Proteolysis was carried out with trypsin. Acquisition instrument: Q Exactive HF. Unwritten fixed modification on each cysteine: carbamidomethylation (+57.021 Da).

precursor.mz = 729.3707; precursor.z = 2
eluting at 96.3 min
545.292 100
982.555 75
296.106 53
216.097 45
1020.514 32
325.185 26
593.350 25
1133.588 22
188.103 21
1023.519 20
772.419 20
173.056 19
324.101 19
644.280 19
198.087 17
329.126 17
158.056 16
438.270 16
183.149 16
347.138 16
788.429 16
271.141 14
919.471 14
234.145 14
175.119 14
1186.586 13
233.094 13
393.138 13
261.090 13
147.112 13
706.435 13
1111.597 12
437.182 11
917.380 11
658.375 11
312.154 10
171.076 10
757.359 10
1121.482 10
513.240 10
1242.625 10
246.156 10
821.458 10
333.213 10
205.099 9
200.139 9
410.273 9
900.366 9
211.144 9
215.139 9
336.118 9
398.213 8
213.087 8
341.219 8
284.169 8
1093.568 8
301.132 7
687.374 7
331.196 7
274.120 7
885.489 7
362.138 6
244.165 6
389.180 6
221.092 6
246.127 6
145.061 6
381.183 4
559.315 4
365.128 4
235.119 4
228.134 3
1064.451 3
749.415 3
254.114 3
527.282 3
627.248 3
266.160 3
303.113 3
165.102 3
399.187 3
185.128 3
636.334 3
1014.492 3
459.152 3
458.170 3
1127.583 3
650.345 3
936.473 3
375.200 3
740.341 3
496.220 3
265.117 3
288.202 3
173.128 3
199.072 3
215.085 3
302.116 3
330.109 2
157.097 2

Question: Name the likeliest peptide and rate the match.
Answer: NTMEPLNIPDVSK
Probability: 0.99

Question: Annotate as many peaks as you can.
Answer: {"y1": 147.112, "y2": 234.145, "y3": 333.213, "y5": 545.292, "y6": 658.375, "y7": 772.419, "y9": 982.555, "y10": 1111.597, "b2": 216.097, "b3": 347.138, "y5-H2O": 527.282, "b2-H2O": 198.087, "b2-NH3": 199.072, "b3-H2O": 329.126, "b3-NH3": 330.109, "b4-H2O": 458.170, "b4-NH3": 459.152, "a2": 188.103, "int PDV": 312.154, "int PLN": 325.185, "int LNI": 341.219, "int TME": 362.138, "int PDVS": 399.187, "int PLNI": 438.270, "int PLNIPD": 650.345}

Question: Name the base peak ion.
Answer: Ion y5 is the peak at m/z 545.292: the last 5 residues (PDVSK), charge 1+.